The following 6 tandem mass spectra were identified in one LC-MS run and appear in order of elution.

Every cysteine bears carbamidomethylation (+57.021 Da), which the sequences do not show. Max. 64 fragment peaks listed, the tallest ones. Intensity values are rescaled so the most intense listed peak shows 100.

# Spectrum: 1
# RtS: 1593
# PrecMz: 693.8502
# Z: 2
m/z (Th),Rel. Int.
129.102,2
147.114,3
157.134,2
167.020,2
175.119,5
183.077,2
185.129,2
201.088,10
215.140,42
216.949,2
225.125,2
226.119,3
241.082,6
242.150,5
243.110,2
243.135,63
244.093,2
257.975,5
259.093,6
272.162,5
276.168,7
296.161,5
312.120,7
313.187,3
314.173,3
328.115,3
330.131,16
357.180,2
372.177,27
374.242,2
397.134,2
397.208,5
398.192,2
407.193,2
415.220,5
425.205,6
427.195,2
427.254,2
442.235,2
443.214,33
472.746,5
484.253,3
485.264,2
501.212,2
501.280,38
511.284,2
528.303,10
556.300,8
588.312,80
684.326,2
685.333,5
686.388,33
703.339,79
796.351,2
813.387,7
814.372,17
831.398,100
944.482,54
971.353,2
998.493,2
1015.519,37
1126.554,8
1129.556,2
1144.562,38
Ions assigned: 175.119 y1 +R, 276.168 y2 +T, 501.280 y4 +PQ, 588.312 y5 +S, 703.339 y6 +D, 831.398 y7 +Q, 944.482 y8 +L, 472.746 y8(2+), 1015.519 y9 +A, 1144.562 y10 +E, 243.135 b2 +LE, 372.177 b3 +E, 443.214 b4 +A, 556.300 b5 +L, 484.253 y4-NH3, 813.387 y7-H2O, 814.372 y7-NH3, 407.193 y7-H2O(2+), 998.493 y9-NH3, 1126.554 y10-H2O, 225.125 b2-H2O, 425.205 b4-H2O, 215.140 a2, 415.220 a4, 528.303 a5, 685.333 p-NH3(2+), 157.134 internal AL-CO, 183.077 internal EA-H2O, 185.129 internal AL, 201.088 internal EA, 226.119 internal PQ, 241.082 internal EE-H2O, 242.150 internal LQ, 244.093 internal QD, 259.093 internal EE, 296.161 internal EAL-H2O, 312.120 internal EEA-H2O, 313.187 internal ALQ, 314.173 internal EAL, 330.131 internal EEA, 357.180 internal LQD
Likeliest peptide: LEEALQDSPQTR
Chance of being right: 99%
Alternative assignments: none close
Theoretical neutral mass: 1385.6787 Da; Intensity explained: 89%; Protein: DCC-interacting protein 13-beta (APPL2, Q8NEU8); Location: 9-20

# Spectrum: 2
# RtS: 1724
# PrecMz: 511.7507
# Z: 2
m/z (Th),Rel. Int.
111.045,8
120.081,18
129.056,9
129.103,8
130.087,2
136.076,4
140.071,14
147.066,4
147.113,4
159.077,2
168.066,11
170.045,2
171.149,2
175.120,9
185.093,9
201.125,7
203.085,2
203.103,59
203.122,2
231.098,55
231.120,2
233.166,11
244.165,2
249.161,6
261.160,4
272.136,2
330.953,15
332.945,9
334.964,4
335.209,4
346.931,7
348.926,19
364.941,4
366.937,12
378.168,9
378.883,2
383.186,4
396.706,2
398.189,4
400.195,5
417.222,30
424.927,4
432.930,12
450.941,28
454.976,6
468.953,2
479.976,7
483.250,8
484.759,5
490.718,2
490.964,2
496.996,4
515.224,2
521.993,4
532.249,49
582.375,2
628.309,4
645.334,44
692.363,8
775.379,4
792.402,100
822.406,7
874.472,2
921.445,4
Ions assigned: 175.120 y1 +R, 417.222 y3 +QN, 532.249 y4 +D, 645.334 y5 +L, 792.402 y6 +F, 396.706 y6(2+), 921.445 y7 +E, 231.098 b2 +TE, 378.168 b3 +F, 272.136 y2-NH3, 400.195 y3-NH3, 515.224 y4-NH3, 628.309 y5-NH3, 775.379 y6-NH3, 203.103 a2, 233.166 internal FL-CO, 261.160 internal FL, 120.081 imm(F)
Likeliest peptide: TEFLDQNR
Chance of being right: 99%
Alternative assignments: none close
Theoretical neutral mass: 1021.4829 Da; Intensity explained: 59%; Protein: DCC-interacting protein 13-beta (APPL2, Q8NEU8); Location: 459-466

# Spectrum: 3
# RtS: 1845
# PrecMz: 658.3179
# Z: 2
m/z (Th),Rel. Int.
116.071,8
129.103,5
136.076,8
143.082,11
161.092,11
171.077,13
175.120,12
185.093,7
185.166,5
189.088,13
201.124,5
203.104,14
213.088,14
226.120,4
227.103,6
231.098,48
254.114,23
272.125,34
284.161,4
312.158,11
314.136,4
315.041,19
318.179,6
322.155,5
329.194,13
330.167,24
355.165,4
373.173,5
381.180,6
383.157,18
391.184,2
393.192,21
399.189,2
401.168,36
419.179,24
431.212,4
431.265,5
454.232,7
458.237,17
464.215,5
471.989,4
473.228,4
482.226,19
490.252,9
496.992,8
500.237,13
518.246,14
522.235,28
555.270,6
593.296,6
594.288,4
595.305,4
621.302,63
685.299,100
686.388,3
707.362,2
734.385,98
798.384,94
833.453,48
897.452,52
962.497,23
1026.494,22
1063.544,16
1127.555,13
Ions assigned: 175.120 y1 +R, 322.155 y2 +M[Oxidation], 393.192 y3 +A, 522.235 y4 +E, 685.299 y5 +Y, 798.384 y6 +I, 897.452 y7 +V, 1026.494 y8 +E, 189.088 b2 +ST, 419.179 b4 +TE, 518.246 b5 +V, 329.194 y3-CH4SO, 458.237 y4-CH4SO, 621.302 y5-CH4SO, 734.385 y6-CH4SO, 391.184 y6-NH3(2+), 833.453 y7-CH4SO, 962.497 y8-CH4SO, 1063.544 y9-CH4SO, 555.270 y9-H2O(2+), 171.077 b2-H2O, 272.125 b3-H2O, 401.168 b4-H2O, 500.237 b5-H2O, 161.092 a2, 490.252 a5, 185.093 internal TT-H2O, 203.104 internal TT, 213.088 internal TE-H2O, 231.098 internal TE, 312.158 internal TEV-H2O, 330.167 internal TEV, 431.212 internal TTEV, 136.076 imm(Y)
Likeliest peptide: STTEVIYEAM[Oxidation]R
Chance of being right: 99%
Alternative assignments: none close
Theoretical neutral mass: 1314.6126 Da; Intensity explained: 81%; Protein: DCC-interacting protein 13-beta (APPL2, Q8NEU8); Location: 508-518

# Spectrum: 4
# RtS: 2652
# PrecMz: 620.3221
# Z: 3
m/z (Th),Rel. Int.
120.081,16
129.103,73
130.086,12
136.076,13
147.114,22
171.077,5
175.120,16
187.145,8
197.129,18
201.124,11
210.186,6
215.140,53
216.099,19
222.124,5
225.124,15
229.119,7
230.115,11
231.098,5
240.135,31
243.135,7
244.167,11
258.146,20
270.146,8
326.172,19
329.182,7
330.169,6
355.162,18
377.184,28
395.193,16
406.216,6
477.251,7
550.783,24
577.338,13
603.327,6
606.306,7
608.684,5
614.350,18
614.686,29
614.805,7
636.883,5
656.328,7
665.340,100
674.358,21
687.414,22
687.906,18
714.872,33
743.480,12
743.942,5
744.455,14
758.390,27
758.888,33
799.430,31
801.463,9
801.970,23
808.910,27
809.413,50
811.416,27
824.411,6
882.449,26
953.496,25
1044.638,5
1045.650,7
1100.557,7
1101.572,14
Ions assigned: 175.120 y1 +R, 674.358 y5, 811.416 y6 +H, 406.216 y6(2+), 882.449 y7 +A, 953.496 y8 +A, 477.251 y8(2+), 1100.557 y9 +F, 550.783 y9(2+), 614.805 y10(2+) +Q, 665.340 y11(2+) +T, 714.872 y12(2+) +V, 758.390 y13(2+) +S, 808.910 y14(2+) +T, 243.135 b2 +EL, 606.306 y10-NH3(2+), 656.328 y11-H2O(2+), 225.124 b2-H2O, 326.172 b3-H2O, 215.140 a2, 201.124 internal VT, 230.115 internal TQ, 329.182 internal VTQ, 377.184 internal TQF, 120.081 imm(F), 758.888 y13(2+) iso1, 809.413 y14(2+) iso1
Likeliest peptide: ELTSVTQFAAHQENKR
Chance of being right: 99%
Alternative assignments: none close
Theoretical neutral mass: 1857.9333 Da; Intensity explained: 53%; Protein: DCC-interacting protein 13-beta (APPL2, Q8NEU8); Location: 559-574

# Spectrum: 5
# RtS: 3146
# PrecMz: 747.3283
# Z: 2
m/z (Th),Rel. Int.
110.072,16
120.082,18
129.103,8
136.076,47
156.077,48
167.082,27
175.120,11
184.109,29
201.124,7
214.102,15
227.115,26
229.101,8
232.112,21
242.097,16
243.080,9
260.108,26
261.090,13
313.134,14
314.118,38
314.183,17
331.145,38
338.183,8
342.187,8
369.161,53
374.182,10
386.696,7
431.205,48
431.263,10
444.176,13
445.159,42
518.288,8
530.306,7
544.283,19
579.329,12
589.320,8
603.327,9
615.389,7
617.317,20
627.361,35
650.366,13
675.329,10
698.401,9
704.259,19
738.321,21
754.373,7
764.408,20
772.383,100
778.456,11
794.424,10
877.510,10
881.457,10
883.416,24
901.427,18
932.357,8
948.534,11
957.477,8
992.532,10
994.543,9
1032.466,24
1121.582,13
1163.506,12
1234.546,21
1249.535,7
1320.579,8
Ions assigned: 156.077 y1 +H, 227.115 y2 +A, 374.182 y3 +F, 431.205 y4 +G, 544.283 y5 +I, 675.329 y6 +M, 772.383 y7 +P, 386.696 y7(2+), 901.427 y8 +E, 1032.466 y9 +M, 1163.506 y10 +M, 1234.546 y11 +A, 260.108 b2 +QM, 331.145 b3 +A, 883.416 y8-H2O, 242.097 b2-H2O, 243.080 b2-NH3, 313.134 b3-H2O, 314.118 b3-NH3, 444.176 b4-H2O, 445.159 b4-NH3, 704.259 b6-H2O, 932.357 b8-H2O, 1249.535 b11-H2O, 1320.579 b12-H2O, 232.112 a2, 738.321 p-H2O(2+), 229.101 internal PM, 261.090 internal ME, 342.187 internal PMI, 617.317 internal PMIGFA, 110.072 imm(H), 120.082 imm(F)
Likeliest peptide: QMAMMEPMIGFAH
Chance of being right: 99%
Alternative assignments: none close
Theoretical neutral mass: 1492.6335 Da; Intensity explained: 61%; Protein: DCC-interacting protein 13-beta (APPL2, Q8NEU8); Location: 193-205

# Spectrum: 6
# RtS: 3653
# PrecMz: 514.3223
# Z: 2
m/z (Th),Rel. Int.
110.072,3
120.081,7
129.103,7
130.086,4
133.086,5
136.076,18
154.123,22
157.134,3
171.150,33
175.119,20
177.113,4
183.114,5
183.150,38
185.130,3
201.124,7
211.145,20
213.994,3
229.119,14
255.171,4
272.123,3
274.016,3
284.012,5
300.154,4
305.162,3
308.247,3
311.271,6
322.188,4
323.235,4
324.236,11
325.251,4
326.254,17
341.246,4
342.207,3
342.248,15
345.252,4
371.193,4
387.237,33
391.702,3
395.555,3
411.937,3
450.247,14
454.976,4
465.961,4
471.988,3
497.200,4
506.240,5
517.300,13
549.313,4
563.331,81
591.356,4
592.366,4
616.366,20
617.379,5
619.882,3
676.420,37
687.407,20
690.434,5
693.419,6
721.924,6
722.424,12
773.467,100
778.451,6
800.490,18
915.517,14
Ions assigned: 175.119 y1 +R, 322.188 y2 +F, 450.247 y3 +Q, 563.331 y4 +I, 676.420 y5 +I, 773.467 y6 +P, 387.237 y6(2+), 255.171 b2 +[Acetyl]-VL, 305.162 y2-NH3, 183.150 internal LP-CO, 211.145 internal LP, 120.081 imm(F)
Likeliest peptide: [Acetyl]-VLPIIQFR
Chance of being right: 99%
Alternative assignments: none close
Theoretical neutral mass: 1026.6226 Da; Intensity explained: 48%; Protein: DCC-interacting protein 13-beta (APPL2, Q8NEU8); Location: 112-119

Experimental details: This one is from Homo sapiens. MS/MS fragmentation: HCD.